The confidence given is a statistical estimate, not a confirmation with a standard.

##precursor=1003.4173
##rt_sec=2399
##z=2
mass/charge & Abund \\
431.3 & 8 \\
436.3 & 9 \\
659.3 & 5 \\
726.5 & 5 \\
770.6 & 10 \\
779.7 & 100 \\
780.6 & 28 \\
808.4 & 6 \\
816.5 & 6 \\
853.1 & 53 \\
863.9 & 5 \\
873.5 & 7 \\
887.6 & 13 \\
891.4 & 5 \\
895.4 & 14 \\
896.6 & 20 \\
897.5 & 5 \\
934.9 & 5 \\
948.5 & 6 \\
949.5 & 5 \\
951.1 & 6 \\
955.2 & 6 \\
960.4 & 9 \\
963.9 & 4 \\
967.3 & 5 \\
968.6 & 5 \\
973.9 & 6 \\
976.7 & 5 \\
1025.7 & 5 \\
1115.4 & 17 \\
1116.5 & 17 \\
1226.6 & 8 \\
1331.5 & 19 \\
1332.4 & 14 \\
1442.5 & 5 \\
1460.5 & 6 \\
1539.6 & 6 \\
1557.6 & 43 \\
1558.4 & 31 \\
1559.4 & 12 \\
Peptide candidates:
#1 ITSFPESEGYSY[Phospho]ETSTK - likely, 65%
#2 ITSFPESEGYS[Phospho]YETSTK - long shot, 15%
#3 ITSFPESEGYSYETS[Phospho]TK - long shot, 10%
The peaks do not settle the modification site.
From protein: Microtubule-associated protein 1B (MAP1B, P46821); Observed mass: 2004.820 Da
Annotated peaks (top candidate):
- b4-18, 431.3
- y4, 436.3
- y13-18^2, 770.6
- y13^2, 779.7
- y6, 808.4
- y14^2, 853.1
- b8-18, 873.5
- y15-18^2, 887.6
- b8, 891.4
- y7, 895.4
- y15^2, 896.6
- b9, 948.5
- b9+i, 949.5
- y9, 1115.4
- y11, 1331.5
- y11+i, 1332.4
- y12-18, 1442.5
- y12, 1460.5
- y13-18, 1539.6
- y13, 1557.6
- y13+i, 1558.4

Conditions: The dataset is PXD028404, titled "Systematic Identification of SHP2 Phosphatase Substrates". The sample is from Homo sapiens. Conditions of this sample: strain: HEK293 SHP2 knockout; material: cells; genotype: SHP2 C459S/D425A substrate-trapping mutant. The protease here was trypsin. Instrument = LTQ Orbitrap Velos; fragmentation = CID. Low-resolution MS/MS; allow 0.5 m/z on fragment masses.